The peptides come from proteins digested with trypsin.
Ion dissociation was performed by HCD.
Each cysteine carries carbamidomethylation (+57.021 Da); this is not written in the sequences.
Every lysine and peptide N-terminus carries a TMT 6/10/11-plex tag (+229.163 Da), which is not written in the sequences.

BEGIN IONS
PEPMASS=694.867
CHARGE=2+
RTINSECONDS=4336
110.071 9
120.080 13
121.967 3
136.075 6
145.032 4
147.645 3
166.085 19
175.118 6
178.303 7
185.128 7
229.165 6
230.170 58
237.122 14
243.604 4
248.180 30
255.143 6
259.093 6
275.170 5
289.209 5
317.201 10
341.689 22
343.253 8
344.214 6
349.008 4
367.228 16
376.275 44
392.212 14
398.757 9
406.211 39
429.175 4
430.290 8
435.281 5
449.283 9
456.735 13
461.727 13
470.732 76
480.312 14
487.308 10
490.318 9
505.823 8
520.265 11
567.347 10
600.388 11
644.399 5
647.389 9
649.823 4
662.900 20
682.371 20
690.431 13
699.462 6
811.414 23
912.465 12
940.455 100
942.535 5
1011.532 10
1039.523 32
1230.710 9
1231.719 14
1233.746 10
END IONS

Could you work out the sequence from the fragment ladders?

With m/z 694.867 and charge 2+, the precursor has a neutral mass of 1387.719 Da.

We read the b series from the N-terminus, starting from a proton (1.007):
b1 367.228: +366.221 = H with the terminal +229.16
b2 480.312: +113.084 = L/I
b3 567.347: +87.035 = S
b4 682.371: +115.024 = D
b5 811.414: +129.043 = E
b6 940.455: +129.041 = E
b7 1039.523: +99.068 = V
From the last b ion to the whole peptide (MH+, less water): 331.19 = a gap that this step does not resolve

Result: HLSDEEV<gap 331.19>, incomplete where a mass is shown. Any L could be I.

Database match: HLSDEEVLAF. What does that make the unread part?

331.19 Da is LAF, whose residues add up to 331.190.
Calculated mass 1387.719 Da; observed 1387.719 Da.

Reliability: firm, 99%
Ions assigned:
110.07 → immonium H
120.08 → immonium F
166.09 → y(1)
185.13 → internal LA
230.17 → tag ion
237.12 → y(2)
259.09 → internal EE
367.23 → b(1)
406.21 → b(5) 2+
461.73 → b(6)-H2O 2+
470.73 → b(6) 2+
480.31 → b(2)
520.27 → b(7) 2+
567.35 → b(3)
682.37 → b(4)
811.41 → b(5)
912.47 → a(6)
940.46 → b(6)
1011.53 → a(7)
1039.52 → b(7)